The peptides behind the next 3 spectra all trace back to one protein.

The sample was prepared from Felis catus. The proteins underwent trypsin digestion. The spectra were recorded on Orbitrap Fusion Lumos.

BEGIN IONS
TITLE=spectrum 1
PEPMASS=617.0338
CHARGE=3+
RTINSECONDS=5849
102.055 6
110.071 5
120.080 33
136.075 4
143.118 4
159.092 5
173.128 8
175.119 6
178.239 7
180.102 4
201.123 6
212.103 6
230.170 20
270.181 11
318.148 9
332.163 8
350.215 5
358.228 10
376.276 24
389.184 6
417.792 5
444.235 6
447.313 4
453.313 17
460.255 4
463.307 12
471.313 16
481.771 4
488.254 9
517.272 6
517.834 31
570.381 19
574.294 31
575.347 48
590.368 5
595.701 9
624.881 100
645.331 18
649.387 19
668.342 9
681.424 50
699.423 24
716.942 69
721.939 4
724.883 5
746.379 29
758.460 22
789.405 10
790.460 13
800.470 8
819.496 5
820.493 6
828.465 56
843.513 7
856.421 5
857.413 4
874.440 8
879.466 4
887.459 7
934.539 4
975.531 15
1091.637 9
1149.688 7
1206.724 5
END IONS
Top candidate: VGLM[Oxidation]AIVDEATK[TMT6plex]K[TMT6plex]
Chance of being right: 0.99
Identified fragments: y1 = 376.276; y3++ = 417.792; y4++ = 453.313; y5++ = 517.834; y6 = 1149.688; y6++ = 575.347; y7++ = 624.881; y8++ = 681.424; y9++ = 716.942; y10++ = 790.460; b3 = 270.181; b5 = 488.254; y10-CH4SO++ = 758.460; a5 = 460.255; prec-CH4SO+++ = 595.701; int GLM[Oxidation] = 318.148; int LM[Oxidation]A = 332.163; int GLM[Oxidation]A = 389.184; imm. E = 102.055; intact tag = 230.170

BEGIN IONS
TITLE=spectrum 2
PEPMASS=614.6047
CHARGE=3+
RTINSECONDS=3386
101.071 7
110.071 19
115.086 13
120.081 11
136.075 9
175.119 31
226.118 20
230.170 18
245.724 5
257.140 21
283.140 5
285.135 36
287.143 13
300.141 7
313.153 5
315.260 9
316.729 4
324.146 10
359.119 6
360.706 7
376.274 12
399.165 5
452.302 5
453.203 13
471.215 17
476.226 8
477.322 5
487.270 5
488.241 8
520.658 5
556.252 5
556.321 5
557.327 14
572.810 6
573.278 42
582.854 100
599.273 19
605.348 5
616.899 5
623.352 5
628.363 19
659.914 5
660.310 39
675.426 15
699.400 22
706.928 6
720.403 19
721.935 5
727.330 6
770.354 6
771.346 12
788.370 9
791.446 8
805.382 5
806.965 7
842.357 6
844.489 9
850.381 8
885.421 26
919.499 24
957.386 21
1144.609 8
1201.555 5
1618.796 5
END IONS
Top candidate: HFWQQDDPQSPWDR
Chance of being right: 0.99
Identified fragments: y1 = 175.119; y3 = 476.226; y4 = 573.278; y4++ = 287.143; y5 = 660.310; y6 = 788.370; y7 = 885.421; b2 = 285.135; b3 = 471.215; b4 = 599.273; b4++ = 300.141; b5 = 727.330; b6 = 842.357; b7 = 957.386; y4-NH3 = 556.252; y6-H2O = 770.354; y6-NH3 = 771.346; b3-H2O = 453.203; a2 = 257.140; int PQ = 226.118; int PQS = 313.153; int QDD = 359.119; int PWD = 399.165; imm. Q = 101.071; imm. H = 110.071; imm. F = 120.081

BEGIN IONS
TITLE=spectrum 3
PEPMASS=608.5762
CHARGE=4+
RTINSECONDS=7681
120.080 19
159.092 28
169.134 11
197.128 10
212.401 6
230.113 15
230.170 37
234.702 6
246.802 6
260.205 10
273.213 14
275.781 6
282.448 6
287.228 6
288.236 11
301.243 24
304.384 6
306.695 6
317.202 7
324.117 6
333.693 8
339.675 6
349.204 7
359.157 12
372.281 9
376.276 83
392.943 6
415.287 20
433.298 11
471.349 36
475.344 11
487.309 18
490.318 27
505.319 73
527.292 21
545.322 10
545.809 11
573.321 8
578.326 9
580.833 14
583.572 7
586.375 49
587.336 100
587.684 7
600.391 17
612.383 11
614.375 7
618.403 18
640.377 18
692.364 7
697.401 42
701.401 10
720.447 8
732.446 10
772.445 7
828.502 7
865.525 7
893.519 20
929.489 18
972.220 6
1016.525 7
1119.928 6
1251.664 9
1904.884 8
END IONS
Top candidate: LREQIGPVTQEFWDNLEK[TMT6plex]
Chance of being right: 0.99
Identified fragments: y1 = 376.276; y2 = 505.319; y3 = 618.403; y4 = 732.446; b4 = 527.292; b5 = 640.377; b6 = 697.401; b6++ = 349.204; b8 = 893.519; b11 = 1251.664; y2-H2O = 487.309; y3-H2O = 600.391; y6-NH3 = 1016.525; a5 = 612.383; a8 = 865.525; int TQE = 359.157; imm. F = 120.080; imm. W = 159.092; intact tag = 230.170

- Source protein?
  Apolipoprotein A-I (APOA1, A0ABI7YH13).

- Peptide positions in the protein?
  HFWQQDDPQSPWDR (70-83), LREQIGPVTQEFWDNLEK (133-150), VGLMAIVDEATKK (300-312).

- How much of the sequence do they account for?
  Residue count: 45 covered of 316 total (14%).